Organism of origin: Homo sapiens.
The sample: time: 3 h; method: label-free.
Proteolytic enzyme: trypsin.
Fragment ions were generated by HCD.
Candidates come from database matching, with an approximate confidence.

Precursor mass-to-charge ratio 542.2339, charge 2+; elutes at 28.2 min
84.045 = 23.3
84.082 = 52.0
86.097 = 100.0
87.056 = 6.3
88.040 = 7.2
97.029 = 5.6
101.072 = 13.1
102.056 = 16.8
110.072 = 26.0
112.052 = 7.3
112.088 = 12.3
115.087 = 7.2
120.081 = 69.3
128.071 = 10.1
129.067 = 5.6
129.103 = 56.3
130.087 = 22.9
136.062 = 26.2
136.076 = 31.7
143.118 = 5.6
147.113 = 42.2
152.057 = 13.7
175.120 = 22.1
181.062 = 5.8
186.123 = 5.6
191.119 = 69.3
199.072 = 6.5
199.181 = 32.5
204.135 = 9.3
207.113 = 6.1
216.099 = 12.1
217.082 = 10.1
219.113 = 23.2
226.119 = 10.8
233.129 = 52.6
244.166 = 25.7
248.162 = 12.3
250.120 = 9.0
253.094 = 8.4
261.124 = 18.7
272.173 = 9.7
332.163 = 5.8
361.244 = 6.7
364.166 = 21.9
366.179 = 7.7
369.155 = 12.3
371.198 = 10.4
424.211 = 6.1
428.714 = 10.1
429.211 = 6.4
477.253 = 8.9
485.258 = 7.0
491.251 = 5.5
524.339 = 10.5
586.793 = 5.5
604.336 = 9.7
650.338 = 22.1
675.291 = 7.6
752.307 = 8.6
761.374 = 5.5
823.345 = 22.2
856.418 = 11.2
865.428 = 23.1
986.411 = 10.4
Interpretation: PYAC[Carbamidomethyl]EVC[Carbamidomethyl]GK
Probability: 0.75
Lower-ranked matches: PYAC[Carbamidomethyl]VEC[Carbamidomethyl]GK, 0.05
The fragments do not clearly separate these candidates.
Identified fragments, assuming the first:
84.045,Imm-E-H2O
84.082,Imm-K-NH3
102.056,Imm-E
129.103,y1-H2O+
130.087,y1-NH3+
136.076,Imm-Y
147.113,y1+
186.123,y2-H2O+
204.135,y2+
233.129,a2+
261.124,b2+
332.163,b3+
364.166,y3+
752.307,y6+
823.345,y7+
986.411,y8+